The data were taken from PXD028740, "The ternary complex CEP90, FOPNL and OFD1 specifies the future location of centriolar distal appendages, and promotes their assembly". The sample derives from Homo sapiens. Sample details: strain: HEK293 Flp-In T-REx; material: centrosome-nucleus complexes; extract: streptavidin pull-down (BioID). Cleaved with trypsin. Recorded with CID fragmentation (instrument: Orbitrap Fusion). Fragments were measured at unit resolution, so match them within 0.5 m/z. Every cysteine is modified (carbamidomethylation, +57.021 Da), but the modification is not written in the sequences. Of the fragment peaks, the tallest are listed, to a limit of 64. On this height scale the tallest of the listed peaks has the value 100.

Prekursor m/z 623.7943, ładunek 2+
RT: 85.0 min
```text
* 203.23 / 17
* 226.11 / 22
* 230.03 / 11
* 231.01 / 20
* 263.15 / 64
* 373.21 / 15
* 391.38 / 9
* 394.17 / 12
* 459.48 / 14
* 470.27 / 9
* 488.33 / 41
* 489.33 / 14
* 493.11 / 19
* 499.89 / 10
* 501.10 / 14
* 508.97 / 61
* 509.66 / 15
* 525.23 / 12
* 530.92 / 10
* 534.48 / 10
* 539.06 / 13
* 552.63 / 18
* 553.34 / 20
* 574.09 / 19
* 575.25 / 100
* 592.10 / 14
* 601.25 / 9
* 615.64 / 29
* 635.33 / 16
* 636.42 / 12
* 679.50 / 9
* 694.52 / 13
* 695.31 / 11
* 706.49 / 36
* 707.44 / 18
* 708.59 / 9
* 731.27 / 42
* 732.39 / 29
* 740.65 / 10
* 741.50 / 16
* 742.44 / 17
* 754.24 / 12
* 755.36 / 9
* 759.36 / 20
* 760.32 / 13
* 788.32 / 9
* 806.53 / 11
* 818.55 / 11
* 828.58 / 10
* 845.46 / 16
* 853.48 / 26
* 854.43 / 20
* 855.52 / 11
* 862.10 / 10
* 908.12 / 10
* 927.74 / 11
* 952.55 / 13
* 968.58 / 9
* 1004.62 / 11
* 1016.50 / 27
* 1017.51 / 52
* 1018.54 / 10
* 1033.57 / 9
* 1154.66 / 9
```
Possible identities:
1. TEYM(ox)AFPKPF | very strong, 99%
Modifications: oxidation on M4
Formula: C60H83N11O16S
Cleavages seen: 7 of 9
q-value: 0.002
Taxon: Homo sapiens
Neutral mass: 1245.574 Da
Residues whose order the peaks leave open: T1-E2, P9-F10
Peaks accounted for:
203.23 a2
231.01 b2
263.15 y2
373.21 y3-H2O
391.38 y3
394.17 b3
470.27 y4-H2O
488.33 y4
489.33 y4 13C
508.97 y8++
635.33 y5
706.49 y6
707.44 y6 13C
759.36 b6
760.32 b6 13C
853.48 y7
1016.50 y8